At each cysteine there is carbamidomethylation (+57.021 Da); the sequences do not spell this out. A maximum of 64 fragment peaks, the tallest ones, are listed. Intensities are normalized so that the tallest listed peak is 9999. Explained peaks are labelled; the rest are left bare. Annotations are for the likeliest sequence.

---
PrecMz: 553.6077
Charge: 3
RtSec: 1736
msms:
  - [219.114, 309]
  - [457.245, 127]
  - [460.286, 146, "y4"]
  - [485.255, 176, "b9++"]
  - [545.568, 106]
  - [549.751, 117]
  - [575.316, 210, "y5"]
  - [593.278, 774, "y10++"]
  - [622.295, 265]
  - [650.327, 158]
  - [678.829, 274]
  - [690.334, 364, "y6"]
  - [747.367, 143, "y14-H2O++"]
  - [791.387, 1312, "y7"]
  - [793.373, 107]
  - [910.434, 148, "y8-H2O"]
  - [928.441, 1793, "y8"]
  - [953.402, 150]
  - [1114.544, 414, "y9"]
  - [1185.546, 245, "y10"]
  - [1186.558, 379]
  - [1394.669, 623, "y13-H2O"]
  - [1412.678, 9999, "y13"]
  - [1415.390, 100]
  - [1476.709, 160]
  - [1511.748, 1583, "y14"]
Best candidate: FVGGLAWHTDDATLR
P(correct): 99%
Modified residues: none; Formula: C75H111N21O22; Calculated mass: 1657.8213 Da; Backbone bonds with an ion: 9 of 14; Cleavage: one end was not made by the enzyme

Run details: Biological source: Periconia digitata. The digest was prepared with trypsin. Instrument = timsTOF Pro.